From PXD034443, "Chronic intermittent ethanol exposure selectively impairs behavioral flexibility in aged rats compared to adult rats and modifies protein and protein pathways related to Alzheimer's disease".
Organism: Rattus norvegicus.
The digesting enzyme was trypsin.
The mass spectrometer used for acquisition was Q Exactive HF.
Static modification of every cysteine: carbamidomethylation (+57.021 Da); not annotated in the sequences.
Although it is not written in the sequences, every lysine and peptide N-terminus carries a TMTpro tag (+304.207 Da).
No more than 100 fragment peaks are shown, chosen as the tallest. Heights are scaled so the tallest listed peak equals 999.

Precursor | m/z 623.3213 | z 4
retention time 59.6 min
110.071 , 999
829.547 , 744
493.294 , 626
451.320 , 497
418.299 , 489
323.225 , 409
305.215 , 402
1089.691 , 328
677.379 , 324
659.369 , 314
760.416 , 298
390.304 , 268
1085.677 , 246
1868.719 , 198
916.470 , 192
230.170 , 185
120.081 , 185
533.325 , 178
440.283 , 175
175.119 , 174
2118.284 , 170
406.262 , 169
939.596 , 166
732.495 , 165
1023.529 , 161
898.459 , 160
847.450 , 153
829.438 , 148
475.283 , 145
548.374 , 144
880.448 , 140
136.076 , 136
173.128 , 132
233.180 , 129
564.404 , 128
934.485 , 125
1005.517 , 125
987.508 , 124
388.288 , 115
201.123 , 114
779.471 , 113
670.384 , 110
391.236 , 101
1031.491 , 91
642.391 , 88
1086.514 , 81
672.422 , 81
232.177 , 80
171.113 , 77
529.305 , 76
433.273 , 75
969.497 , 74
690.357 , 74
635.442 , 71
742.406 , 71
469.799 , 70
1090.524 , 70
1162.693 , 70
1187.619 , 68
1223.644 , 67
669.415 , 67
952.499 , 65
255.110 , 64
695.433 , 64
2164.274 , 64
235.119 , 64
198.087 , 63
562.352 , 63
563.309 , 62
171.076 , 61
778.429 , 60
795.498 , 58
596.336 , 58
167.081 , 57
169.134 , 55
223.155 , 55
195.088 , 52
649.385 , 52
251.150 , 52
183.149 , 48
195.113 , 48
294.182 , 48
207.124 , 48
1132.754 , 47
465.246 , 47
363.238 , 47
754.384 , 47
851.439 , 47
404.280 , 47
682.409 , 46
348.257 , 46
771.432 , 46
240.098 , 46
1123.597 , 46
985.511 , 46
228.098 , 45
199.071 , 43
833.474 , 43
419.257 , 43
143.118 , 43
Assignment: TSPSTSSAVTPPPVGNQSGQSIS - very likely
Elemental formula: C98[13C]7H173N27[15N]2O40
Mass error: -0.4 ppm
Explained intensity: 25%
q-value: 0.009
Protein: Isoform XA of Plasma membrane calcium-transporting ATPase 4 (Atp2b4, Q64542-2)
Measured neutral mass: 2489.256 Da
Stretches of unproven order: P3-S4, V9-T10, P11-S23
Fragment ions:
493.294 b(2)
305.215 whole tag
677.379 b(4)
659.369 b(4)-H2O
760.416 b(5)-H2O
406.262 b(1)
1023.529 b(8)
847.450 b(6)-H2O
475.283 b(2)-H2O
934.485 b(7)-H2O
1005.517 b(8)-H2O
201.123 y(2)-H2O
391.236 internal PPPV
1223.644 b(10)
952.499 b(7)
562.352 a(3)
778.429 b(5)
649.385 a(4)
294.182 internal PPV
465.246 internal PPVGN